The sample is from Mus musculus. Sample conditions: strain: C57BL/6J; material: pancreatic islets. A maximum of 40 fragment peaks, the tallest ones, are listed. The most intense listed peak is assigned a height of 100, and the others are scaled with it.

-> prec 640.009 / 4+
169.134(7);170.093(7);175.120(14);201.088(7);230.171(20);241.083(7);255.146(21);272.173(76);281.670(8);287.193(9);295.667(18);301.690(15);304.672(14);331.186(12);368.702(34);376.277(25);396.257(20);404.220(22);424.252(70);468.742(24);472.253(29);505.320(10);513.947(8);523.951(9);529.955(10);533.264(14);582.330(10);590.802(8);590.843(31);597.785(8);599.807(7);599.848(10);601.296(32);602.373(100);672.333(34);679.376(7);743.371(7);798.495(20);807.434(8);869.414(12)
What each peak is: 175.12 is y1, 201.09 is internal-AE, 230.17 is cleaved tag, 255.15 is y2-17, 272.17 is y2, 287.19 is b1, 295.67 is b4-18(2+), 304.67 is b4(2+), 331.19 is b5-18(2+), 368.70 is b6(2+), 396.26 is a2, 404.22 is b7(2+), 424.25 is b2, 468.74 is b8(2+), 472.25 is y4, 533.26 is b9(2+), 597.79 is b10(2+), 601.30 is y5, 672.33 is y6, 679.38 is b5, 743.37 is y7, 807.43 is b7, 869.41 is y9-98
What it could be:
1) [+229.1629]-GHPSAGAEEEGGS[+79.9663]DGS[+79.9663]AAEAEPR	near certain
Mods: a TMT 6/10/11-plex tag on the N-terminus, phosphorylation on S13 and phosphorylation on S16
Calculated monoisotopic mass: 2556.0006 Da
Backbone bonds with an ion: 15 of 22
From protein: Eukaryotic translation initiation factor 3 subunit B (Eif3b, Q8JZQ9)
Protein positions: 108-130
Measured neutral mass: 2556.007 Da
Residues whose order the peaks leave open: P3-S4, G11-S16, A20-E21